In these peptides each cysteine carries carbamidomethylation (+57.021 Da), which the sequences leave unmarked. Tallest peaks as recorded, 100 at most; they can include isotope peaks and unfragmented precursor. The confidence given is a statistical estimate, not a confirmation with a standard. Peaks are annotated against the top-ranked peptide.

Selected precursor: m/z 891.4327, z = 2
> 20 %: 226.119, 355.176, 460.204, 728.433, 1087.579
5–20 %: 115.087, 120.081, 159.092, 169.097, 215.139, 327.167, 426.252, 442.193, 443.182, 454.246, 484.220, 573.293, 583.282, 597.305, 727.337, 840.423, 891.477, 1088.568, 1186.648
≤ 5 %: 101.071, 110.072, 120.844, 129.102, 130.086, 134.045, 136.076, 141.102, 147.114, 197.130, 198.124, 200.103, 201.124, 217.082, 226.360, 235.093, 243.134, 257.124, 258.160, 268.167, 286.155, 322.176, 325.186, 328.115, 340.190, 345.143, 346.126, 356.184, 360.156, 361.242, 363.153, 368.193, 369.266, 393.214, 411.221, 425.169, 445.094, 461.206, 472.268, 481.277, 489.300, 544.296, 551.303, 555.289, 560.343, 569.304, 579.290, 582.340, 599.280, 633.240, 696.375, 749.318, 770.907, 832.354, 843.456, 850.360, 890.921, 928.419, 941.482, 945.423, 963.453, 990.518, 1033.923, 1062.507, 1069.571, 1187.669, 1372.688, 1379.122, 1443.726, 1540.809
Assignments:
m/z 134.045: y1
m/z 235.093: y2
m/z 363.153: y3
m/z 460.204: y4
m/z 573.293: y5
m/z 200.103: b2
m/z 257.124: b3
m/z 749.318: b7
m/z 850.360: b8
m/z 963.453: b9
m/z 1062.507: b10
m/z 217.082: y2-H2O
m/z 345.143: y3-H2O
m/z 346.126: y3-NH3
m/z 442.193: y4-H2O
m/z 443.182: y4-NH3
m/z 555.289: y5-H2O
m/z 832.354: b8-H2O
m/z 945.423: b9-H2O
m/z 101.071: imm Q
m/z 120.081: imm F
m/z 461.206: y4 iso1
Best match: AQGFTEDTIVFLPQTD (confidence 0.99)
Chemical formula: C80H120N18O28 | Monoisotopic mass: 1780.8519 Da | Intensity explained: 17% | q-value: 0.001 | Organism: Homo sapiens | Neutral mass: 1780.851 Da | Specificity: one end was not made by the enzyme | Residues whose order the peaks leave open: A1-Q2, F4-D7

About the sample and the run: Sample organism: Homo sapiens. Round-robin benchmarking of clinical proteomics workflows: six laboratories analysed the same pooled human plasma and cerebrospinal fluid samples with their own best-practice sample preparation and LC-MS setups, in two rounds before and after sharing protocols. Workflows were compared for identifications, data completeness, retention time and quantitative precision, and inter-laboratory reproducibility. Proteins were cut into peptides with trypsin. Fragmentation by HCD.